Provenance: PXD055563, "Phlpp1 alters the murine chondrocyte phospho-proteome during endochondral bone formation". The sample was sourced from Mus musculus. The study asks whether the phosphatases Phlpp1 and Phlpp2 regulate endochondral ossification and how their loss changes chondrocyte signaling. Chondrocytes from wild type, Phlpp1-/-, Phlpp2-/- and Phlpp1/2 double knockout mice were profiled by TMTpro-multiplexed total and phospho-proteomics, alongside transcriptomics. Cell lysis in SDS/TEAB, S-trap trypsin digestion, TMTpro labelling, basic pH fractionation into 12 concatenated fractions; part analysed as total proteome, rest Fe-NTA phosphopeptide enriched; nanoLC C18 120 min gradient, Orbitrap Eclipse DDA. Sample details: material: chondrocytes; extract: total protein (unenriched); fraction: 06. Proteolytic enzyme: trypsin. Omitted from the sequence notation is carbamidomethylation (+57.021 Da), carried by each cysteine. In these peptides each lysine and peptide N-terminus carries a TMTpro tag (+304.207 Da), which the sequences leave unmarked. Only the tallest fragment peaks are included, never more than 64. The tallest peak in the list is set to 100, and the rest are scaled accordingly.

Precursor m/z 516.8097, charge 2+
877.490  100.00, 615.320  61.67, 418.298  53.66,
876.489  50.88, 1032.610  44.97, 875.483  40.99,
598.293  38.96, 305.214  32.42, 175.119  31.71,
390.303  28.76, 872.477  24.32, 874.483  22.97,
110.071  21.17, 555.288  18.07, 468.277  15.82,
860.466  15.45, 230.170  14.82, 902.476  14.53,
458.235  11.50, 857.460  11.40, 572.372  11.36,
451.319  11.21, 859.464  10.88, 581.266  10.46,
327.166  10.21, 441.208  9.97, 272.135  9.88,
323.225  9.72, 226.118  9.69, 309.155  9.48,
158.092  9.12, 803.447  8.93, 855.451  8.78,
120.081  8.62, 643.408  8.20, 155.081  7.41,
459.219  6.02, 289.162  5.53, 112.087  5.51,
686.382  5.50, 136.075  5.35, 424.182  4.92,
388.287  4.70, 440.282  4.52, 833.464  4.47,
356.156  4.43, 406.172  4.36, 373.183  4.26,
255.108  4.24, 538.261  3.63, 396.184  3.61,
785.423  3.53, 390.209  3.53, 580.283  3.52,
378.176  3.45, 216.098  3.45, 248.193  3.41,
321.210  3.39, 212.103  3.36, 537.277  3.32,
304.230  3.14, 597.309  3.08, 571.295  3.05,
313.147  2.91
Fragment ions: 175.12: y1, 289.16: y2, 390.21: y3, 615.32: y6, 418.30: b1, 572.37: b3, 643.41: b4, 158.09: y1-17, 272.14: y2-17, 373.18: y3-17, 597.31: y6-18, 598.29: y6-17, 390.30: a1, 1032.61: precursor, 226.12: int. PGA, 327.17: int. PGAT, 441.21: int. PGATN, 112.09: imm R-17, 305.21: intact tag
Best hit: IPGATNR - 0.98
PTMs: only the fixed ones
Elemental formula: C38[13C]7H78N12[15N]2O13
Theoretical neutral mass: 1031.6048 Da
Mass error: +0.0 ppm
Share of listed intensity explained: 41%
Backbone bonds with an ion: 5 of 6
Protein match: Antithrombin-III (SERPINC1, P41361)
Residues: 73-79
Order not fixed by the main ion series: P2-G3